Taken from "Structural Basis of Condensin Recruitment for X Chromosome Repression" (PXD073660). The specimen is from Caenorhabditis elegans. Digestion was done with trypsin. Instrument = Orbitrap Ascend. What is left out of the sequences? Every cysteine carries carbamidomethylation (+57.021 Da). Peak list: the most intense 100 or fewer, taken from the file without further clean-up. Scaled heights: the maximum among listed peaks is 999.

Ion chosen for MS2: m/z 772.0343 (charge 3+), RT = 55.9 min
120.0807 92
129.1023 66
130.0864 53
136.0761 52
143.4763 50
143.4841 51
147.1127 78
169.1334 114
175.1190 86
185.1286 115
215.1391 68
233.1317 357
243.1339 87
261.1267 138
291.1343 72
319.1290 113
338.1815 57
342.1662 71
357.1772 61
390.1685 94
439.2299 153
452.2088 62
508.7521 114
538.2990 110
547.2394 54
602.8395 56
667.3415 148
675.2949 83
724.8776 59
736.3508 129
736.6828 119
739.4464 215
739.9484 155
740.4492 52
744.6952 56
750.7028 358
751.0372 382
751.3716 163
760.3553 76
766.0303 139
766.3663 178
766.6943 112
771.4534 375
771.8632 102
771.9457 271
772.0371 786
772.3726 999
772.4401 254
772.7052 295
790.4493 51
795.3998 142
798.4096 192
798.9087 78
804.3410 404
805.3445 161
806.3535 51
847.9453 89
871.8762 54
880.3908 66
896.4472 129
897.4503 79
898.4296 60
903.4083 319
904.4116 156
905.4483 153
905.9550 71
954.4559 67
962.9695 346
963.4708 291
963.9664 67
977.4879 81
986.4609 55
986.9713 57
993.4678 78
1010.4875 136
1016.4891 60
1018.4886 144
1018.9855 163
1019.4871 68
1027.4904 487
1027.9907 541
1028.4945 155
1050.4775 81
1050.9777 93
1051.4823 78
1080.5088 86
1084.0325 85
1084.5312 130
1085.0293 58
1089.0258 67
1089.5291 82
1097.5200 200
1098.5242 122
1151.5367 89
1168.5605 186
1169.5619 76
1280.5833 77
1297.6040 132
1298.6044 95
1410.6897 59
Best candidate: M[Oxidation]LEDDVFEDTANKICKLEK (secure, 99%)
PTMs: oxidation on M1 | Elemental formula: C98H160N24O36S2 | Monoisotopic mass: 2313.0869 Da | Precursor error: -2.5 ppm | Intensity explained: 53% | Backbone bonds with an ion: 10 of 18 | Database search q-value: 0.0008 | Source protein: Chromosome condensation protein dpy-27 (dpy-27, P48996) | Position in protein: 1112-1130 | Organism: Caenorhabditis elegans | Neutral mass: 2313.081 Da
Explained peaks: 120.0807 is imm F, 129.1023 is y1-18, 130.0864 is y1-17, 147.1127 is y1, 233.1317 is a2, 261.1267 is b2, 390.1685 is b3, 602.8395 is y10(2+), 724.8776 is y12(2+), 750.7028 is p-64(3+), 751.0372 is p-64(3+) iso1, 751.3716 is p-64(3+) iso2, 766.0303 is p-18(3+), 766.3663 is p-18(3+) iso1, 766.6943 is p-18(3+) iso2, 772.0371 is p(3+), 772.3726 is p(3+) iso1, 772.7052 is p(3+) iso2, 790.4493 is y6, 798.4096 is y13(2+), 798.9087 is y13(2+) iso1, 847.9453 is y14(2+), 896.4472 is y15-18(2+), 905.4483 is y15(2+), 905.9550 is y15(2+) iso1, 954.4559 is y16-17(2+), 962.9695 is y16(2+), 963.4708 is y16(2+) iso1, 963.9664 is y16(2+) iso2, 1018.4886 is y17-18(2+), 1018.9855 is y17-18(2+) iso1, 1019.4871 is y17-18(2+) iso2, 1027.4904 is y17(2+), 1027.9907 is y17(2+) iso1, 1028.4945 is y17(2+) iso2, 1084.0325 is y18(2+), 1084.5312 is y18(2+) iso1, 1085.0293 is y18(2+) iso2